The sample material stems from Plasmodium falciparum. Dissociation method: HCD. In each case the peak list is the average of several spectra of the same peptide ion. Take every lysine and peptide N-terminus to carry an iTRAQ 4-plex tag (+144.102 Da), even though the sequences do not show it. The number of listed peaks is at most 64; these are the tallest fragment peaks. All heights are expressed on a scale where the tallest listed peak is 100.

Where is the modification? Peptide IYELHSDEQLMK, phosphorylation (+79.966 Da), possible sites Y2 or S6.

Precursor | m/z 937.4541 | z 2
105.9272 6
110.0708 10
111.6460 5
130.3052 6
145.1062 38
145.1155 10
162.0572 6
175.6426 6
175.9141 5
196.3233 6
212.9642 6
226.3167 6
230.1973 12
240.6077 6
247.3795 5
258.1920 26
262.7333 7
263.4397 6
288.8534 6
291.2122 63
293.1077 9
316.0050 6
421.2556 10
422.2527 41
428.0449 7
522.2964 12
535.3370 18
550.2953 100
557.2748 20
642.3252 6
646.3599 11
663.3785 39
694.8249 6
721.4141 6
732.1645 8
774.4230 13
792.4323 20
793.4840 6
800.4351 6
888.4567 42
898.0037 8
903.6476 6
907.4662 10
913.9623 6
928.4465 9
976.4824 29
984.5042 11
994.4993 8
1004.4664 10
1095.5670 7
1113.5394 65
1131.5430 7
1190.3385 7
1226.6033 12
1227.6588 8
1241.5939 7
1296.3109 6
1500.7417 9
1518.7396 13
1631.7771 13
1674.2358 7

The modification lies on S6, hence IYELHS[Phospho]DEQLMK. Placement on S6 fits b2 at 421.2556, b3 at 550.2953 and b5 at 800.4351; placement on Y2 does not.

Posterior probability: 0.99
Peak assignments: 110.0708 imm. H | 145.1062 intact tag | 230.1973 a1 | 258.1920 b1 | 291.2122 y1 | 293.1077 YE internal | 421.2556 b2 | 422.2527 y2 | 522.2964 a3 | 535.3370 y3 | 550.2953 b3 | 557.2748 b8-H3PO4²⁺ | 646.3599 y4-NH3 | 663.3785 b4 | 774.4230 y5-H2O | 792.4323 y5 | 800.4351 b5 | 888.4567 parent-H3PO4²⁺ | 907.4662 y6 | 928.4465 parent-H2O²⁺ | 976.4824 y7-H3PO4 | 1113.5394 b8-H3PO4 | 1241.5939 b9-H3PO4 | 1518.7396 y11-H3PO4